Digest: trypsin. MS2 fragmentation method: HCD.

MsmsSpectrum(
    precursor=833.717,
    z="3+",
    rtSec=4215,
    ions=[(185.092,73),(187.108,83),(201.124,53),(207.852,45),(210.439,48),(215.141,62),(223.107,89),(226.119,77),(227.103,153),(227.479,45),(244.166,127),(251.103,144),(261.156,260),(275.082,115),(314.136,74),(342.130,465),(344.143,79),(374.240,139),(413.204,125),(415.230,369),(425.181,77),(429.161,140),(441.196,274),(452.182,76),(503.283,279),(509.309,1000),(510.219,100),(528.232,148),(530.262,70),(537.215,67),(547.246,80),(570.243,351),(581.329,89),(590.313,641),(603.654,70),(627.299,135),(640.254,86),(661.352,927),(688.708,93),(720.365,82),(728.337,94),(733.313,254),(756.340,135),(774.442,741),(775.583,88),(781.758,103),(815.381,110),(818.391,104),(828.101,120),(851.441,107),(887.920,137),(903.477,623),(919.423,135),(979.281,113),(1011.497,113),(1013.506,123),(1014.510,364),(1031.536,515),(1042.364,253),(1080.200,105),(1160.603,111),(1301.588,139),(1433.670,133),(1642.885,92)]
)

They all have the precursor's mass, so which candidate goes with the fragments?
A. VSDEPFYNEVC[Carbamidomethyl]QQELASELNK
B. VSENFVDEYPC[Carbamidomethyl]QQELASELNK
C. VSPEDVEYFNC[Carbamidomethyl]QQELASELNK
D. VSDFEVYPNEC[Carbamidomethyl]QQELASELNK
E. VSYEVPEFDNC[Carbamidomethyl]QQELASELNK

VSPEDVEYFNC[Carbamidomethyl]QQELASELNK, option C. Match counts for b and y ions: 10 for A, 9 for B, 14 for C, 9 for D and 10 for E.

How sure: 99%
Marked peaks: SP internal at 185.09; b2 at 187.11; PE internal at 227.10; y2 at 261.16; NC[Carbamidomethyl] internal at 275.08; SPE internal at 314.14; PED internal at 342.13; EDV internal at 344.14; y3 at 374.24; b4 at 413.20; YFN internal at 425.18; SPED internal at 429.16; PEDV internal at 441.20; y4 at 503.28; b5-H2O at 510.22; b5 at 528.23; PEDVE internal at 570.24; y5 at 590.31; b6 at 627.30; y6 at 661.35; b7 at 756.34; y7 at 774.44; y8 at 903.48; y9-NH3 at 1014.51; y9 at 1031.54; y12 at 1433.67